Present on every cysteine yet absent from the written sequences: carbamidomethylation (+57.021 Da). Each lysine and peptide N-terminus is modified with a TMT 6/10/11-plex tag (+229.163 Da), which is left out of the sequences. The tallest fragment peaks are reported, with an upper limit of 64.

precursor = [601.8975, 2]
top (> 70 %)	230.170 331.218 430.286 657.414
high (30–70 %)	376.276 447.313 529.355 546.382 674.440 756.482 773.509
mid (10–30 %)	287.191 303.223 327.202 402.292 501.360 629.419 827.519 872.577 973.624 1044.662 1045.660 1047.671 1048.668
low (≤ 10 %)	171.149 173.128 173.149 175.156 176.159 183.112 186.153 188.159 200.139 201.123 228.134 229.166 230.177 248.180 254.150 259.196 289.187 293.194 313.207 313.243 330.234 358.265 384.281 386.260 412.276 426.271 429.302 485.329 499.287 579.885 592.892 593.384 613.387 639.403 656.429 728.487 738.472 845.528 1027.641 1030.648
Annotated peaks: 376.276 y1, 447.313 y2, 546.382 y3, 674.440 y4, 773.509 y5, 872.577 y6, 331.218 b1, 430.286 b2, 529.355 b3, 657.414 b4, 756.482 b5, 827.519 b6, 358.265 y1-H2O, 429.302 y2-H2O, 656.429 y4-H2O, 412.276 b2-H2O, 639.403 b4-H2O, 738.472 b5-H2O, 303.223 a1, 402.292 a2, 501.360 a3, 629.419 a4, 728.487 a5, 592.892 p-H2O(2+), 593.384 p-NH3(2+), 200.139 int. VQ-CO, 228.134 int. VQ, 327.202 int. VVQ, 426.271 int. VVQV, 230.170 tag ion
Assignment: TVVQVAK, confident
Modified residues: only the fixed ones
Theoretical neutral mass: 1201.7800 Da
Precursor error: +0.4 ppm
Share of listed intensity explained: 79%
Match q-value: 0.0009
Order not shown by the fragments: none

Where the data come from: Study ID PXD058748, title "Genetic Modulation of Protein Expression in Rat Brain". Source organism: Rattus norvegicus. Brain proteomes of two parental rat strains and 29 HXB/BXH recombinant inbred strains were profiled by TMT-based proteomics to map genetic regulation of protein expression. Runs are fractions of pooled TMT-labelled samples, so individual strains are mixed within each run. Sample conditions: material: whole brain. Protease used: trypsin. Mass spectrometer: Orbitrap Fusion. Fragmentation method: HCD.